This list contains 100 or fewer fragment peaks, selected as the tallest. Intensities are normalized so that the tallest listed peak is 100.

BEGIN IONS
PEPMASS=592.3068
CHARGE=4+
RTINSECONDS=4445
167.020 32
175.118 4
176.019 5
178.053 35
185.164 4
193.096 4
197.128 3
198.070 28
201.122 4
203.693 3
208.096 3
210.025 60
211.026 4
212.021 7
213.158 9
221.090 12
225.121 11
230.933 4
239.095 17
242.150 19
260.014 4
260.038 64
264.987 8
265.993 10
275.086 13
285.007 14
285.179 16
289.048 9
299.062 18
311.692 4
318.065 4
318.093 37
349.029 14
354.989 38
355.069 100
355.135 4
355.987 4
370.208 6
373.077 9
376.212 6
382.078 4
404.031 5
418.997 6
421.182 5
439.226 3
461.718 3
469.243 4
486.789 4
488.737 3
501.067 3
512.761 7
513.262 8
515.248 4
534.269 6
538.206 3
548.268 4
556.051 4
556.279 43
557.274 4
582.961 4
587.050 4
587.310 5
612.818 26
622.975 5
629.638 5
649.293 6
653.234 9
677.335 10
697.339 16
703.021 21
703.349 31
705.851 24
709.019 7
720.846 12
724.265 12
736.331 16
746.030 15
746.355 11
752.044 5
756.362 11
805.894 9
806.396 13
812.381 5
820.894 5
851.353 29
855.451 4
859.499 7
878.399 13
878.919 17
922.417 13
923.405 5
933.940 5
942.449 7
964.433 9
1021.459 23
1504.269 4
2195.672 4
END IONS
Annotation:
ion	m/z
y1	175.118
y4^2	311.692
y5^2	376.212
y7^2	469.243
y8^2	512.761
y9^2	556.279
y10^2	612.818
y11^2	677.335
y12^2	705.851
y13^2	756.362
y14^2	820.894
y15^2	878.399
y16^2	942.449
y18^3	709.019
b2	242.150
b3	370.208
b7	855.451
y12-17^2	697.339
y14-17^2	812.381
y16-17^2	933.940
b2-17	225.121
y8^2+i	513.262
Interpretation: LQQLKDETGELSSADEKRYR (0.99)
Chemical formula: C99H164N30O37; Calculated monoisotopic mass: 2365.1874 Da; Precursor error: +4.5 ppm; Explained intensity: 20%; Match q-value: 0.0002; Observed mass: 2365.198 Da; Residues whose order the peaks leave open: L1-Q2, A14-D15, K17-Y19

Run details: Species listed for the study: Homo sapiens and Mus musculus. Digest: trypsin. The peptides were measured on Q Exactive.